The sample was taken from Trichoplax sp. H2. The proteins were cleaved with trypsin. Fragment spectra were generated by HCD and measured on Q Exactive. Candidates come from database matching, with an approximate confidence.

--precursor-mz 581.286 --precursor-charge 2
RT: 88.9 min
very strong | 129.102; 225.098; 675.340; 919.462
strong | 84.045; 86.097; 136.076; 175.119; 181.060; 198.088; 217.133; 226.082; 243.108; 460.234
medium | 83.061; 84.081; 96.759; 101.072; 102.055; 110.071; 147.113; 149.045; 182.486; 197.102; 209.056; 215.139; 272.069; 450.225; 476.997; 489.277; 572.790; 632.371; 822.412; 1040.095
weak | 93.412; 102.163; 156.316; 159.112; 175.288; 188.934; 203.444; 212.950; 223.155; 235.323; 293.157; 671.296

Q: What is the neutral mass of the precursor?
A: With 1.00728 as the proton mass, (m/z − 1.00728) × 2 = 1160.557 Da.

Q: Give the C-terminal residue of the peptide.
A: Residue: arginine (R).

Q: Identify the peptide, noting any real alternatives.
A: QNPFGENTVR [0.99]

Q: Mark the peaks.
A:
- immonium E-H2O, 84.045
- a1, 101.072
- immonium E, 102.055
- y1, 175.119
- b2-H2O, 225.098
- b2-NH3, 226.082
- b2, 243.108
- y8++, 460.234
- y4, 489.277
- y6, 675.340
- y7, 822.412
- y8, 919.462

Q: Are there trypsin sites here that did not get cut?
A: Missed cleavages: none.

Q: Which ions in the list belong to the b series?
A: b2.